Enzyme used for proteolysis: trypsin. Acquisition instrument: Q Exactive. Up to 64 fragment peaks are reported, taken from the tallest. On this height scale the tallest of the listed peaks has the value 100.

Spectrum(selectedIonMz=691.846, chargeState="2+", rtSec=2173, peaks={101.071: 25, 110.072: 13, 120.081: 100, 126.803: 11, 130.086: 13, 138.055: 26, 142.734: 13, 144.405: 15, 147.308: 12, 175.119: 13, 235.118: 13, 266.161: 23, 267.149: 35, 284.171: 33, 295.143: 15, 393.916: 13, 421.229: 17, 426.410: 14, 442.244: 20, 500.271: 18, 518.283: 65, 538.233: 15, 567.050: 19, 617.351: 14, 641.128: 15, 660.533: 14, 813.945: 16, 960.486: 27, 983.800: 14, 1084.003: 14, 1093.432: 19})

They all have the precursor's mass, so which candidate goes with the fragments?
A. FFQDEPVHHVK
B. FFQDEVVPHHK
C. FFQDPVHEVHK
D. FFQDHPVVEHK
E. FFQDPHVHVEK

B.

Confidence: 99%
Interpreted peaks:
- imm Q, 101.071
- imm H, 110.072
- imm F, 120.081
- y1-NH3, 130.086
- internal PH, 235.118
- y2-H2O, 266.161
- a2, 267.149
- y2, 284.171
- b2, 295.143
- y3, 421.229
- y4-H2O, 500.271
- y4, 518.283
- b4, 538.233
- y5, 617.351
- y8, 960.486